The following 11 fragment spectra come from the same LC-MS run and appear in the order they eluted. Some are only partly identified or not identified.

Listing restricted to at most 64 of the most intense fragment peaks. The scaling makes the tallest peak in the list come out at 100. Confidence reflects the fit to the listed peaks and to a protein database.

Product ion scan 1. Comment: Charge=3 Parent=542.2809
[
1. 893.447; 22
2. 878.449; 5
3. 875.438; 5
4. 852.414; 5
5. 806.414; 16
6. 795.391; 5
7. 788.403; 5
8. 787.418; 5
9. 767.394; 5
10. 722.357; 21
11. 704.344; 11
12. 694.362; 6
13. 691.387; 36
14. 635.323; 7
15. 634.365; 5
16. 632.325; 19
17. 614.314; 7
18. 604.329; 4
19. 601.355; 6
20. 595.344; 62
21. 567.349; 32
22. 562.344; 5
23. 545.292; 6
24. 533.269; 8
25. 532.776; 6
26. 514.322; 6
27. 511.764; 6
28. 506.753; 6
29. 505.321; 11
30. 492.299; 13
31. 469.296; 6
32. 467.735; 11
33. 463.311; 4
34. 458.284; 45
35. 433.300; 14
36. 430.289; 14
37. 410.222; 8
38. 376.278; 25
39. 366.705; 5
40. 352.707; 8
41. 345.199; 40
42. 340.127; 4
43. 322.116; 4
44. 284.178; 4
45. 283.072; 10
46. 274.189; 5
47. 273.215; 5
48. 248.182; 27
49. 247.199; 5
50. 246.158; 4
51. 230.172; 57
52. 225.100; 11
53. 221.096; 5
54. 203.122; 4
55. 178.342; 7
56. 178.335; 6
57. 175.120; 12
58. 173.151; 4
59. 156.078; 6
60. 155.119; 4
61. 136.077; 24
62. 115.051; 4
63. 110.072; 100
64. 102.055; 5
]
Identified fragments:
* 102.055 = immonium E
* 110.072 = immonium H
* 225.100 = int. HS
* 230.172 = intact tag
* 322.116 = int. HSN[+0.9840]-H2O
* 340.127 = int. HSN[+0.9840]
* 345.199 = b1
* 366.705 = b4++
* 376.278 = y1
* 410.222 = b5++
* 430.289 = a2
* 458.284 = b2
* 467.735 = b6++
* 505.321 = y2
* 506.753 = y7-H2O++
* 567.349 = a3
* 595.344 = b3
* 634.365 = y3
* 691.387 = y4
* 788.403 = y5-H2O
* 806.414 = y5
* 875.438 = y6-H2O
* 893.447 = y6
Matches:
* [+229.1629]-DLHHSN[+0.9840]GEEK[+229.1629] (firm)
Taxon: Homo sapiens

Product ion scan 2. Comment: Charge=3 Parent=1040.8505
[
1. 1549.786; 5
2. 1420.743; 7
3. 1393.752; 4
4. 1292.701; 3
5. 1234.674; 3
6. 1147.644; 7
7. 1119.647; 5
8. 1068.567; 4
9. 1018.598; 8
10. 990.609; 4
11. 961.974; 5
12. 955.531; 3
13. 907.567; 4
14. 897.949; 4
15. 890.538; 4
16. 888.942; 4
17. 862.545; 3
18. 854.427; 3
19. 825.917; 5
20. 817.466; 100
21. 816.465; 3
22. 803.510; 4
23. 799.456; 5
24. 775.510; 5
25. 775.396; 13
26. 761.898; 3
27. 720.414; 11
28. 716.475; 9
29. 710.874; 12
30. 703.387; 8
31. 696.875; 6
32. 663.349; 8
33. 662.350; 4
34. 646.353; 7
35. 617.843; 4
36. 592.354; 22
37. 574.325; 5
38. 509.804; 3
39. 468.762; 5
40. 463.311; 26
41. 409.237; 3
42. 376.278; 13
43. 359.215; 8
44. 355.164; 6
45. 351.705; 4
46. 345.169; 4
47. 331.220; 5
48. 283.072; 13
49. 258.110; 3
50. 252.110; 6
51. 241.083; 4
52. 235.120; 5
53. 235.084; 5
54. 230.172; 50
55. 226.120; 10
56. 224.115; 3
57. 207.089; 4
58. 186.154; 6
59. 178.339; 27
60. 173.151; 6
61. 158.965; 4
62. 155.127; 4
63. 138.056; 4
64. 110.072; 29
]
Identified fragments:
* 110.072 = immonium H
* 224.115 = int. NH-CO
* 226.120 = int. PQ
* 230.172 = intact tag
* 235.120 = int. HP
* 252.110 = int. NH
* 258.110 = int. QE
* 331.220 = a1
* 351.705 = y4-H2O++
* 355.164 = int. PQE
* 359.215 = b1
* 376.278 = y1
* 409.237 = y5++
* 463.311 = y2
* 468.762 = y6-H2O++
* 509.804 = b5++
* 574.325 = b6++
* 592.354 = y3
* 617.843 = b7++
* 646.353 = b8++
* 703.387 = y4-NH3
* 710.874 = b9++
* 716.475 = b2
* 720.414 = y4
* 775.396 = b10++
* 775.510 = a3
* 799.456 = y5-H2O
* 803.510 = b3
* 817.466 = y5
* 825.917 = b11++
* 854.427 = b12++
* 862.545 = a4
* 888.942 = b13-H2O++
* 890.538 = b4
* 897.949 = b13++
* 961.974 = b14++
* 990.609 = a5
* 1018.598 = b5
* 1068.567 = y7
* 1119.647 = a6
* 1147.644 = b6
* 1234.674 = b7
* 1420.743 = b9
* 1549.786 = b10
Matches:
* [+229.1629]-EK[+229.1629]SSQESGEETGSQENHPQESK[+229.1629] isolated at M+1 (firm)
Taxon: Homo sapiens

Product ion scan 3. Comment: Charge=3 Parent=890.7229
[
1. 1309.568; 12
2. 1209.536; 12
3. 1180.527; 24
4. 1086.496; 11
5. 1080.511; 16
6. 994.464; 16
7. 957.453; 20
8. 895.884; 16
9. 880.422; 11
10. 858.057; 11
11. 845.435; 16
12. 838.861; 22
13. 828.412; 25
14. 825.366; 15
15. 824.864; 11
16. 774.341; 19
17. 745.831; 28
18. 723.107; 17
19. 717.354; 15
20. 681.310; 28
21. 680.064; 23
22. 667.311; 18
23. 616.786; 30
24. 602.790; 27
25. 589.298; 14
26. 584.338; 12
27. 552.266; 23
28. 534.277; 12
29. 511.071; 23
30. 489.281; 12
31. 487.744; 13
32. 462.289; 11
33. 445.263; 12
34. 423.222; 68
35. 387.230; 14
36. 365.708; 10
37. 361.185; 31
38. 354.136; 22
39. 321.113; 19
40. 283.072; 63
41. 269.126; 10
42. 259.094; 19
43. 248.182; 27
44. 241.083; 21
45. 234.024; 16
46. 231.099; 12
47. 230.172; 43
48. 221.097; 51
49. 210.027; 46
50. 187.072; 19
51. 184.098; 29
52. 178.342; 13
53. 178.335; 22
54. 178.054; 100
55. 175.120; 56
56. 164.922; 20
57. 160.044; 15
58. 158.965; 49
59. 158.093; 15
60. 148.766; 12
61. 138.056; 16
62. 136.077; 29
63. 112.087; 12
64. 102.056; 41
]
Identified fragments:
* 102.056 = immonium E
* 112.087 = immonium R-NH3
* 136.077 = immonium Y
* 158.093 = y1-NH3
* 175.120 = y1
* 230.172 = intact tag
* 361.185 = y3
* 365.708 = b4++
* 423.222 = b5++
* 445.263 = b2
* 487.744 = b6++
* 552.266 = b7++
* 584.338 = b3-NH3
* 589.298 = y4
* 616.786 = b8++
* 681.310 = b9++
* 717.354 = y5
* 745.831 = b10++
* 774.341 = b11++
* 828.412 = b5-NH3
* 838.861 = b12++
* 845.435 = b5
* 880.422 = y6
* 895.884 = b13++
* 957.453 = b6-NH3
* 994.464 = y7
* 1086.496 = b7-NH3
* 1180.527 = y9
* 1309.568 = y10
Matches:
* [+229.1629]-SQREDEEEEEGENYQK[+100.0160]GER (good)
Taxon: Homo sapiens

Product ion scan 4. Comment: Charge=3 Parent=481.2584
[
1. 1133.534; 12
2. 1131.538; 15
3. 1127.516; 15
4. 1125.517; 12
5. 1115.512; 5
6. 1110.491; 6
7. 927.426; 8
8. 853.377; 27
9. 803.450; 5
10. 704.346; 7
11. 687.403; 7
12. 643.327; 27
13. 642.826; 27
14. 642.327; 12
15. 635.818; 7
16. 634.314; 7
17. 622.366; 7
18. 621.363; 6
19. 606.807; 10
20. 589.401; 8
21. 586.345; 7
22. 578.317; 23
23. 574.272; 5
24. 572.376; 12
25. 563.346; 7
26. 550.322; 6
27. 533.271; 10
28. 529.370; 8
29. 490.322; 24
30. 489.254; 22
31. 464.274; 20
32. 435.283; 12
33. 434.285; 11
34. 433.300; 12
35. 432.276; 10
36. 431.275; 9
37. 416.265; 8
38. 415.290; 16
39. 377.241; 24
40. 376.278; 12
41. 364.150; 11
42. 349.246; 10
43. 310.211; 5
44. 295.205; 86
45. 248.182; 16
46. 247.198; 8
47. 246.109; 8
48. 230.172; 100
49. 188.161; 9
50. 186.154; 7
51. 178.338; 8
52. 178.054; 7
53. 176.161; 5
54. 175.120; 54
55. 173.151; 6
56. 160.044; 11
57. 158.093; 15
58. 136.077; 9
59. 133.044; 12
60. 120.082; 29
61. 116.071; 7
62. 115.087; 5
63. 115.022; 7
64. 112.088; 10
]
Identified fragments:
* 112.088 = immonium R-NH3
* 120.082 = immonium F
* 133.044 = immonium C(cam)
* 158.093 = y1-NH3
* 175.120 = y1
* 230.172 = intact tag
* 295.205 = y3++
* 349.246 = a1
* 377.241 = b1
* 464.274 = b2
* 533.271 = y7++
* 550.322 = a3
* 572.376 = y3-NH3
* 578.317 = b3
* 589.401 = y3
* 687.403 = y4-NH3
* 853.377 = b5
Matches:
* [+229.1629]-FSNC[+57.0215]N[+0.9840]GK[+229.1629]R (good)
Taxon: Homo sapiens

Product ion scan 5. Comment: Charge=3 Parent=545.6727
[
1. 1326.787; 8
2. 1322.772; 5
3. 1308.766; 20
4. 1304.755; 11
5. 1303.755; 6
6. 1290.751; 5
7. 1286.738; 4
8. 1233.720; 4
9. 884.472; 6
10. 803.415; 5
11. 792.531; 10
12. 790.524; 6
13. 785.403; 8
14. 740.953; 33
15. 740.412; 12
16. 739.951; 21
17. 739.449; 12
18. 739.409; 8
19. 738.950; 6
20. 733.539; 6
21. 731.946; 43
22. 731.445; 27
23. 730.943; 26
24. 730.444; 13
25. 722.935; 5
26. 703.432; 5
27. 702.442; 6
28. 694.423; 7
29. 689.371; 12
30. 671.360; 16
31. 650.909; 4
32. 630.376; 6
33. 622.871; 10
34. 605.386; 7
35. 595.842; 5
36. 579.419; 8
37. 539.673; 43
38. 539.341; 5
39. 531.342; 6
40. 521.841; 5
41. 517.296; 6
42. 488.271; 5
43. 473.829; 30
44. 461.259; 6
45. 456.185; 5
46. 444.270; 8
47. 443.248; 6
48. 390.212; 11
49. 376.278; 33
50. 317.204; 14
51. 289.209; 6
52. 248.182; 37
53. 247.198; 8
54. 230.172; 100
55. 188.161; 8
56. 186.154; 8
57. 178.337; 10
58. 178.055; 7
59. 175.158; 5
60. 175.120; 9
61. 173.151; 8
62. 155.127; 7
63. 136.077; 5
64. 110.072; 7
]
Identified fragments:
* 230.172 = intact tag
* 289.209 = a1
* 317.204 = b1
* 376.278 = y1
* 473.829 = y4++
* 531.342 = a3
* 539.341 = p-H2O+++
* 539.673 = p-NH3+++
* 650.909 = y7-NH3++
* 733.539 = y2
* 785.403 = b5-NH3
* 884.472 = b6-NH3
Matches:
* [+229.1629]-SEIENVK[+229.1629]K[+229.1629] isolated at M+1 (tentative)

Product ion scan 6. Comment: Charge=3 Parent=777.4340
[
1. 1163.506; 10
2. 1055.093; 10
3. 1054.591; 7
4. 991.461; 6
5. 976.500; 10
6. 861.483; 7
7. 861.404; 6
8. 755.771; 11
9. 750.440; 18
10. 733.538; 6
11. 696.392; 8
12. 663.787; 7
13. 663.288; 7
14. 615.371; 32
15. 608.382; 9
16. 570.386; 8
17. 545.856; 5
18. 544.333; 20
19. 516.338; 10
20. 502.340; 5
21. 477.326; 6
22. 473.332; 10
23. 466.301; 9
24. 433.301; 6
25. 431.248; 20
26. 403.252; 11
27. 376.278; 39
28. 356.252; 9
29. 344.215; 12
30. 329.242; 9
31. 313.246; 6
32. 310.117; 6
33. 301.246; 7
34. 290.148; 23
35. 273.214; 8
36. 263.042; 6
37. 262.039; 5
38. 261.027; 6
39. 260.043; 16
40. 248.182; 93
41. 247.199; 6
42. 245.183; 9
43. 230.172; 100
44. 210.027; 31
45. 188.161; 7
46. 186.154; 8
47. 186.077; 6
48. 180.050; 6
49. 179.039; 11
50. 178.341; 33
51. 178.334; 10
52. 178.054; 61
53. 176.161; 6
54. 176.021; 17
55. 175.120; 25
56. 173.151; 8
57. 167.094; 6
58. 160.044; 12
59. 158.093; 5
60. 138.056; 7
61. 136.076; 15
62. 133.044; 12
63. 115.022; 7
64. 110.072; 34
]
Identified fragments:
* 136.076 = immonium Y
* 230.172 = intact tag
* 344.215 = b1
* 376.278 = y1
* 403.252 = a2
* 431.248 = b2
* 502.340 = y5++
* 516.338 = a3
* 544.333 = b3
* 545.856 = y6++
* 615.371 = b4
* 733.538 = y2
* 755.771 = p-CH4SO+++
* 976.500 = b7-CH4SO
Matches:
* [+229.1629]-NSIAYM[+15.9949]DQASGNVK[+229.1629]K[+229.1629] isolated at M+1 (firm)
Taxon: Homo sapiens

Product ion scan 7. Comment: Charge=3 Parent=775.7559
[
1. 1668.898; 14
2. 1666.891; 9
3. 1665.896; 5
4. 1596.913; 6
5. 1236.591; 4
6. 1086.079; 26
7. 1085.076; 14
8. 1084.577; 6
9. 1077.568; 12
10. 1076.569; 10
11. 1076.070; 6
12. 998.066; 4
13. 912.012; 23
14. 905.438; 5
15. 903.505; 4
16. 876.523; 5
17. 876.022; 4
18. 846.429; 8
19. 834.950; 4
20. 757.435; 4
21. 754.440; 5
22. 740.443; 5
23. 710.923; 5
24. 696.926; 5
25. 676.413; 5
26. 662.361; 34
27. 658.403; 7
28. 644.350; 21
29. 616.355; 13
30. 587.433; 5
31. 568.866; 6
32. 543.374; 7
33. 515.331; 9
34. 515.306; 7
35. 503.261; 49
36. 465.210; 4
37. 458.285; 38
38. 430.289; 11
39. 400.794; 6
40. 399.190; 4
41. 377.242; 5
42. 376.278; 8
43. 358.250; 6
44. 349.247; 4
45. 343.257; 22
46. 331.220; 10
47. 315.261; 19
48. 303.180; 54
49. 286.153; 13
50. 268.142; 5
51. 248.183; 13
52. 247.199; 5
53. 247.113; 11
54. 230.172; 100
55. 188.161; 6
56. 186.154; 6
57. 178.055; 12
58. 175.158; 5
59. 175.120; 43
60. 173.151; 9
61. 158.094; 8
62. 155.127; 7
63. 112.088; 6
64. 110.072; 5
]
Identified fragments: no assignments
Matches: not identified

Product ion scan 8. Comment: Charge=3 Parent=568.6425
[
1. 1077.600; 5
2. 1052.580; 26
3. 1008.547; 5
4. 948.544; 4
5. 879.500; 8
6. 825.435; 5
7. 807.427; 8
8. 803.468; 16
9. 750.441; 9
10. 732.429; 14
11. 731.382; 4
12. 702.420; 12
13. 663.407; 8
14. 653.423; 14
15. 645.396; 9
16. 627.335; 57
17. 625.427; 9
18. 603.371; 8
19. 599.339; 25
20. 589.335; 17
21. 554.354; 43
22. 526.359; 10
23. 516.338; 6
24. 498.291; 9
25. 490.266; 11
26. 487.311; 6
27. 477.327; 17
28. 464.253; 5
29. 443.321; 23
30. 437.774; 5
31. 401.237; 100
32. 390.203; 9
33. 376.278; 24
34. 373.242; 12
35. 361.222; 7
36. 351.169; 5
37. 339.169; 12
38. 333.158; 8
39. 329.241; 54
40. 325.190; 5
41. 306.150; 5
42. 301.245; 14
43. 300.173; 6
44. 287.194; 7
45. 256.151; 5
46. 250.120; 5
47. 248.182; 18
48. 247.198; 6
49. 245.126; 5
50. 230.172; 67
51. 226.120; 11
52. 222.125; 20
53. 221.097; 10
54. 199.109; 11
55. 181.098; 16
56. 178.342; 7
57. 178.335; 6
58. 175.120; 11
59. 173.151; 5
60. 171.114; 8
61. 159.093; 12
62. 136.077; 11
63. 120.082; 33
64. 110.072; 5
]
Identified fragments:
* 120.082 = immonium F
* 159.093 = immonium W
* 230.172 = intact tag
* 287.194 = b1
* 373.242 = a2
* 376.278 = y1
* 401.237 = b2
* 477.327 = y2
* 498.291 = b3
* 599.339 = a4
* 627.335 = b4
* 645.396 = y3-H2O
* 663.407 = y3
* 732.429 = y4
* 807.427 = b6-H2O
* 825.435 = b6
* 879.500 = y5
* 1077.600 = y7
Matches:
* [+229.1629]-GNPEPTFS[-18.0106]WTK[+229.1629] (good)
Taxon: Homo sapiens

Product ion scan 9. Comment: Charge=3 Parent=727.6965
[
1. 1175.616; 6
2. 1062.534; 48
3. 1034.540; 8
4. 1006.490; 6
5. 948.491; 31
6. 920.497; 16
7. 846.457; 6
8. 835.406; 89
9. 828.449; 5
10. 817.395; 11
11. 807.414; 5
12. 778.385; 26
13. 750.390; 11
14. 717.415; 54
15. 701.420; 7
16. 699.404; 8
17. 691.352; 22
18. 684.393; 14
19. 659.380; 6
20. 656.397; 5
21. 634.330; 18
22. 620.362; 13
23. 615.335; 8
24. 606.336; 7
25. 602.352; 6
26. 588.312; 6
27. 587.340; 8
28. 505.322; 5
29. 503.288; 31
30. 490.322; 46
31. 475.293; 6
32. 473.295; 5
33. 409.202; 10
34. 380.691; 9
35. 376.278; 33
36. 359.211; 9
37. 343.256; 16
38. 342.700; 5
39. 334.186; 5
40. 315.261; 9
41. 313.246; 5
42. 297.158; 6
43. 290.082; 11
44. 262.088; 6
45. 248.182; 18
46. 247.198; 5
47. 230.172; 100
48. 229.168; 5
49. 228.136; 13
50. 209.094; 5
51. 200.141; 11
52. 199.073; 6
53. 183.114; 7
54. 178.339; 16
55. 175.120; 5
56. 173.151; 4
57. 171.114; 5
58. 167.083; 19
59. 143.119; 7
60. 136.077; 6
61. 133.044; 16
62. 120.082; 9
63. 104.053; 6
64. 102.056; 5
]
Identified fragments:
* 102.056 = immonium E
* 104.053 = immonium M
* 133.044 = immonium C(cam)
* 143.119 = int. GL-CO
* 171.114 = int. GL
* 200.141 = int. LN-CO
* 228.136 = int. LN
* 230.172 = intact tag
* 262.088 = int. C[+57.0215]E-CO
* 290.082 = int. C[+57.0215]E
* 315.261 = a1
* 343.256 = b1
* 359.211 = y4++
* 376.278 = y1
* 473.295 = y2-NH3
* 475.293 = a2
* 490.322 = y2
* 503.288 = b2
* 587.340 = y3-NH3
* 606.336 = a3
* 634.330 = b3
* 691.352 = b4
* 699.404 = y4-H2O
* 717.415 = y4
* 750.390 = a5
* 778.385 = b5
* 807.414 = a6
* 817.395 = b6-H2O
* 828.449 = y5-H2O
* 835.406 = b6
* 846.457 = y5
* 920.497 = a7
* 948.491 = b7
* 1006.490 = y6
* 1034.540 = a8
* 1062.534 = b8
* 1175.616 = b9
Matches:
* [+229.1629]-LC[+57.0215]MGSGLNLC[+57.0215]EP[+15.9949]NNK[+229.1629] (speculative)

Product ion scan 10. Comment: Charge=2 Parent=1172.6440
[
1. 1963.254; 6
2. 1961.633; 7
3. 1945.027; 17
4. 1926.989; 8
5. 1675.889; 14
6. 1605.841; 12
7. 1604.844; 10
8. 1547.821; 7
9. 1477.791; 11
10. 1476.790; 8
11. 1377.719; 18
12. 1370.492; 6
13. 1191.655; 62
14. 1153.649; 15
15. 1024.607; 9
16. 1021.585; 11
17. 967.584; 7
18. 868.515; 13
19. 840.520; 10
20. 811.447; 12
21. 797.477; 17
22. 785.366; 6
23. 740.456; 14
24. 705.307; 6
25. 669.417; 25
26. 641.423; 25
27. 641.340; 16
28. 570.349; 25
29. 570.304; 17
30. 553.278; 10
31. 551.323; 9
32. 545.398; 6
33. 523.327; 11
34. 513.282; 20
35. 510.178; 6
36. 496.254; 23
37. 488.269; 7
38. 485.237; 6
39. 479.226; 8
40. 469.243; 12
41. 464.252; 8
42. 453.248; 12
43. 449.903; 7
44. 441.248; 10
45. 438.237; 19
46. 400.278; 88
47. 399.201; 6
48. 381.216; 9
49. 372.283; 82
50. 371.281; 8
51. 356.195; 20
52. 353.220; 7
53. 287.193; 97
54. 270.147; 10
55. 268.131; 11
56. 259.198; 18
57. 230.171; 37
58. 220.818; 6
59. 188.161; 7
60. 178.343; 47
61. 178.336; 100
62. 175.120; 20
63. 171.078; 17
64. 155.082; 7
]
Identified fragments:
* 155.082 = int. GP
* 171.078 = int. P[+15.9949]G
* 175.120 = y1
* 230.171 = intact tag
* 259.198 = a1
* 268.131 = int. P[+15.9949]GP
* 270.147 = int. P[+15.9949]GV
* 287.193 = b1
* 372.283 = a2
* 381.216 = int. P[+15.9949]GPL
* 399.201 = y4-NH3
* 400.278 = b2
* 438.237 = int. P[+15.9949]GPLG
* 469.243 = int. P[+15.9949]GVAGA
* 496.254 = y5-NH3
* 513.282 = y5
* 551.323 = int. P[+15.9949]GPLGI
* 553.278 = y6-NH3
* 570.304 = y6
* 570.349 = b4
* 641.340 = y7
* 641.423 = a5
* 669.417 = b5
* 740.456 = b6
* 797.477 = b7
* 811.447 = y9
* 840.520 = a8
* 868.515 = b8
* 967.584 = b9
* 1021.585 = y11
* 1024.607 = b10
* 1153.649 = b11
* 1191.655 = y13
* 1377.719 = y15
* 1476.790 = y16
* 1477.791 = y16 M+1
* 1547.821 = y17
* 1604.844 = y18
* 1605.841 = y18 M+1
* 1675.889 = y19
* 1945.027 = y22
Matches:
* [+229.1629]-GLP[+15.9949]GVAGAVGEP[+15.9949]GPLGIAGPP[+15.9949]GAR (fair)

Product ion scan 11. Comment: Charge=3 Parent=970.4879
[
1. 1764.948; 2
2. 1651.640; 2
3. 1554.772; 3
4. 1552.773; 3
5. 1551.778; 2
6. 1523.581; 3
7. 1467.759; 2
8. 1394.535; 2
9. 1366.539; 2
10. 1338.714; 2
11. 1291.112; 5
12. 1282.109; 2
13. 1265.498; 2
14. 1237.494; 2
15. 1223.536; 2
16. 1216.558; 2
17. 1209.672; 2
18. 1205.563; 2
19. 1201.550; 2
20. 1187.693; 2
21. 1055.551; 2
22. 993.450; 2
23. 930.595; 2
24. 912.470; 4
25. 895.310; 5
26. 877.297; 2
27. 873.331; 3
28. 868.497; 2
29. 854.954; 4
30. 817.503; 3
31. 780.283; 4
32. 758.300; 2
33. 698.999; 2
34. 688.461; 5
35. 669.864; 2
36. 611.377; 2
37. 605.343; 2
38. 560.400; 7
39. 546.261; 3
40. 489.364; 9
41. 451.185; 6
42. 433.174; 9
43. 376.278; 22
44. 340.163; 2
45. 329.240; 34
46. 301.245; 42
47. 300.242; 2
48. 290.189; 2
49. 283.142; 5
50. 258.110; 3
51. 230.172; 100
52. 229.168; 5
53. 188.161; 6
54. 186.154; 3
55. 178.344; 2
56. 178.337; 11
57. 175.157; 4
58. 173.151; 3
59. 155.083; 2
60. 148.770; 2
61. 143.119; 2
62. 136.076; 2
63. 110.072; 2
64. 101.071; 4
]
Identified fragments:
* 101.071 = immonium Q
* 155.083 = int. PG
* 230.172 = intact tag
* 258.110 = int. QE
* 283.142 = int. PGQ
* 301.245 = a1
* 329.240 = b1
* 340.163 = int. PGQG
* 376.278 = y1
* 489.364 = y2
* 560.400 = y3
* 605.343 = y8++
* 611.377 = b4
* 669.864 = y9++
* 688.461 = y4
* 817.503 = y5
* 854.954 = y12++
* 912.470 = y13++
* 930.595 = y6
* 1201.550 = b10
* 1205.563 = y19-NH3++
* 1209.672 = y8
* 1282.109 = y21-H2O++
* 1291.112 = y21++
* 1338.714 = y9
* 1467.759 = y10
Matches:
* [+229.1629]-VPGQGSSEDDLQEEEQIEQAIK[+229.1629] + a sodium ion in place of a proton (+21.982 Da) (site open) (good)
Taxon: Homo sapiens

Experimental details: The study's record names Homo sapiens and Rattus norvegicus. Enzymatic digestion was performed using trypsin. Measured on Orbitrap Fusion Lumos (HCD).